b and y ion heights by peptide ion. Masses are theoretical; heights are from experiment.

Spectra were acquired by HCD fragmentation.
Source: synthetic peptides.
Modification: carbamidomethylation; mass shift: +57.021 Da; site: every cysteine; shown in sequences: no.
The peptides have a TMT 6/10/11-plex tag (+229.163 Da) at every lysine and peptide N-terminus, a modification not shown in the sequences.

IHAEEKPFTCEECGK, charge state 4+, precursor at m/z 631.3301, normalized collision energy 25
1356.613[3] [y9]
1112.491[3] [y7]
1011.444[5] [y6]
986.481[1] [y12^2+]
965.493[30] [b12^2+]
900.971[22] [b11^2+]
857.439[2] [y10^2+]
851.413[12] [y5]
836.450[13] [b10^2+]
809.435[3] [b5]
756.435[22] [b9^2+]
722.370[35] [y4]
716.348[2] [b14^3+]
705.911[19] [b8^2+]
697.341[14] [b13^3+]
678.810[13] [y9^2+]
643.998[65] [b12^3+]
600.983[43] [b11^3+]
593.328[93] [y3]
583.850[88] [b6^2+]
557.969[11] [b10^3+]
556.749[2] [y7^2+]
551.350[1] [b3]
506.225[5] [y6^2+]
504.626[11] [b9^3+]
480.313[8] [b2]
470.943[7] [b8^3+]
433.297[100] [y2]
426.210[2] [y5^2+]
421.920[2] [b7^3+]
405.221[6] [b5^2+]
389.569[14] [b6^3+]
376.276[15] [y1]
361.689[6] [y4^2+]
343.254[3] [b1]
340.700[7] [b4^2+]
297.168[37] [y3^2+]
276.179[2] [b3^2+]
240.660[3] [b2^2+]
217.152[2] [y2^2+]

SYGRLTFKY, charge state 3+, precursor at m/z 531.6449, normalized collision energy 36
1054.588[9] [b7]
907.520[6] [b6]
900.539[42] [y5]
787.455[73] [y4]
706.427[6] [b8^2+]
693.388[3] [b4]
686.407[97] [y3]
638.866[33] [y8^2+]
557.335[9] [y7^2+]
539.339[100] [y2]
537.287[39] [b3]
528.824[6] [y6^2+]
527.798[9] [b7^2+]
480.266[33] [b2]
454.264[6] [b6^2+]
347.198[52] [b4^2+]
317.202[18] [b1]
182.081[18] [y1]

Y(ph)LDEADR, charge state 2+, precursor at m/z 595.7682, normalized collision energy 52
830.353[4] [b4]
718.337[2] [y6]
701.311[28] [b3]
605.253[3] [y5]
586.284[13] [b2]
490.226[19] [y4]
473.200[46] [b1]
361.183[15] [y3]
290.146[6] [y2]
175.119[100] [y1]

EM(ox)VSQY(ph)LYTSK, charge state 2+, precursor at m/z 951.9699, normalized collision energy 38
1397.692[9] [y9]
1298.623[24] [y8]
1083.532[16] [y6]
1063.437[7] [b6]
840.503[30] [y5]
820.407[9] [b5]
727.419[51] [y4]
692.349[9] [b4]
605.317[15] [b3]
564.355[67] [y3]
506.248[36] [b2]
463.308[73] [y2]
376.276[76] [y1]
359.213[100] [b1]

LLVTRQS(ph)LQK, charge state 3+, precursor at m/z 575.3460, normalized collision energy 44
656.454[17] [b4]
617.418[16] [y3]
555.407[43] [b3]
504.334[30] [y2]
470.811[6] [b6^2+]
456.338[69] [b2]
406.781[21] [b5^2+]
376.276[100] [y1]
343.254[79] [b1]

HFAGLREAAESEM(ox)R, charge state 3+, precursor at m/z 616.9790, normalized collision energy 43
837.909[2] [b13^2+]
764.391[27] [b12^2+]
755.440[16] [b5]
699.870[29] [b11^2+]
656.354[44] [b10^2+]
642.356[81] [b4]
604.290[5] [y10^2+]
591.833[24] [b9^2+]
585.335[29] [b3]
556.314[14] [b8^2+]
538.229[2] [y4]
520.796[10] [b7^2+]
514.298[38] [b2]
456.274[21] [b6^2+]
378.224[2] [b5^2+]
367.229[100] [b1]
322.154[11] [y2]
321.682[32] [b4^2+]
293.171[10] [b3^2+]
257.652[16] [b2^2+]
184.118[8] [b1^2+]
175.119[95] [y1]

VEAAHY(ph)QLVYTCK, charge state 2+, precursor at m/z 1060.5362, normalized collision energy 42
1140.628[9] [y7]
1108.503[14] [b7]
1012.570[12] [y6]
980.444[16] [b6]
899.486[19] [y5]
800.417[49] [y4]
737.414[45] [b5]
637.354[37] [y3]
611.297[6] [b8^2+]
600.355[78] [b4]
554.755[14] [b7^2+]
536.306[35] [y2]
529.318[87] [b3]
490.726[12] [b6^2+]
458.281[100] [b2]
376.276[55] [y1]
329.239[50] [b1]

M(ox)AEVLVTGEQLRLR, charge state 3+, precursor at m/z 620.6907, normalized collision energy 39
972.559[27] [y8]
871.511[18] [y7]
789.438[27] [b5]
742.433[64] [y13^2+]
706.915[18] [y12^2+]
685.447[9] [y5]
676.354[55] [b4]
642.393[27] [y11^2+]
592.859[18] [y10^2+]
577.285[36] [b3]
536.317[18] [y9^2+]
486.783[27] [y8^2+]
448.243[9] [b2]
436.259[18] [y7^2+]
377.206[9] [b1]
343.227[55] [y5^2+]
288.203[27] [y2]
175.119[100] [y1]

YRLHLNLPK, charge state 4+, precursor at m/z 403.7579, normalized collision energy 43
1026.605[1] [b6]
799.478[6] [b4]
662.419[7] [b3]
549.335[5] [b2]
513.806[37] [b6^2+]
473.328[91] [y2]
456.784[18] [b5^2+]
400.242[100] [b4^2+]
393.234[8] [b1]
376.276[96] [y1]
342.873[5] [b6^3+]
331.713[6] [b3^2+]
275.171[22] [b2^2+]
267.164[2] [b4^3+]
237.168[19] [y2^2+]